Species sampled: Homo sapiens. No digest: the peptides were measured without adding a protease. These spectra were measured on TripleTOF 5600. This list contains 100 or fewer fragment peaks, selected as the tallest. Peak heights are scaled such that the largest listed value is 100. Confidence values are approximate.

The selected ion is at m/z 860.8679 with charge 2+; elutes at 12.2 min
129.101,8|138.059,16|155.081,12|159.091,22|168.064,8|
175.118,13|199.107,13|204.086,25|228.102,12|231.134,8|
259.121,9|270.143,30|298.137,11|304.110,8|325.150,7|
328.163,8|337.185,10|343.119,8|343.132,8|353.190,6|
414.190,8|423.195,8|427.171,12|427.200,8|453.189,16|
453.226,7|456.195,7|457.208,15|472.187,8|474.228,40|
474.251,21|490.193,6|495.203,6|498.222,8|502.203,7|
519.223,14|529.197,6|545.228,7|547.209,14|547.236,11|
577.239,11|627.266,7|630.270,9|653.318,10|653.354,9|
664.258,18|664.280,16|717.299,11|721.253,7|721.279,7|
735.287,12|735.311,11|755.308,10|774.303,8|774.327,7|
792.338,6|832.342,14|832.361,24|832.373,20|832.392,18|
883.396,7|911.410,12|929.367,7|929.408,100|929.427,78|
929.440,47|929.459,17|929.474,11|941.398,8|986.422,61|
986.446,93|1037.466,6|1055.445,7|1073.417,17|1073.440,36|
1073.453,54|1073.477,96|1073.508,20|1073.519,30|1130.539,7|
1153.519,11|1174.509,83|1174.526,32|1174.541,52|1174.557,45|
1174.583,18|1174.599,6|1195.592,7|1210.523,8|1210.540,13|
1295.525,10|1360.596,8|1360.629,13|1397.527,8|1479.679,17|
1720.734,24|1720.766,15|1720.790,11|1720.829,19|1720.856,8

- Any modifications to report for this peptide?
  No modification to report.

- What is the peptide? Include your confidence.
  GTSDWTSGPPASCPSDR - very strong

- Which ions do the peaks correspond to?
  y9 (929.408), y11 (1073.477), y10 (986.446), y12 (1174.509), b10 (986.422), y4 (474.228), y8 (832.361), W immonium (159.091), y6 (664.280), y4-17 (457.208), a5 (519.223), b5 (547.209), y1 (175.118), b3-18 (228.102), b7 (735.287), y9-18 (911.410), y5 (577.239), y7 (735.311), y7-18 (717.299), b8-18 (774.303), y13 (1360.596), b4-18 (343.119), y11-18 (1055.445), b5-18 (529.197), int TSDW (490.193)

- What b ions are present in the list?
  b5, b7 and b10.